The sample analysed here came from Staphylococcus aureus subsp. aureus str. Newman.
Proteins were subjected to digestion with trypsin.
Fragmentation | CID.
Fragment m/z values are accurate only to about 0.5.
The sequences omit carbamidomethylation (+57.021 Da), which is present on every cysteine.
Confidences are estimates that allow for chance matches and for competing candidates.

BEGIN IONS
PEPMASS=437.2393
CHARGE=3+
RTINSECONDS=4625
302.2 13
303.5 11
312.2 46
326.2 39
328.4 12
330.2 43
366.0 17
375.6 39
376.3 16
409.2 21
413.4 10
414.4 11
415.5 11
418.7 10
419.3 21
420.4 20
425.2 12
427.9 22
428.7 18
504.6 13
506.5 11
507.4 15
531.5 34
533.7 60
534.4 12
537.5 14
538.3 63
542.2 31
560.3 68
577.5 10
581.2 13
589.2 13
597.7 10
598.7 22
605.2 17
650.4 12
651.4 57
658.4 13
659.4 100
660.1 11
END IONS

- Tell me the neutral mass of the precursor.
  A neutral mass of 1308.696 Da follows from (m/z − 1.00728) × 3.

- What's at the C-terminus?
  The residue is lysine (K).

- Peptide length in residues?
  Residues: 10.

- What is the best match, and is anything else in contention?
  * R[Label:13C(6)15N(4)]WQGLVEEFK[Label:13C(6)15N(2)] (very strong, 98%)

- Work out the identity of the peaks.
  y2 302.2, b5^2 326.2, y5^2 330.2, b6^2 375.6, y7^2 415.5, b4 538.3, y4 560.3, b5 651.4, y5 659.4

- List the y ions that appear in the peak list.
  y2, y4, y5 and y7.

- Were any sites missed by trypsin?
  None were missed.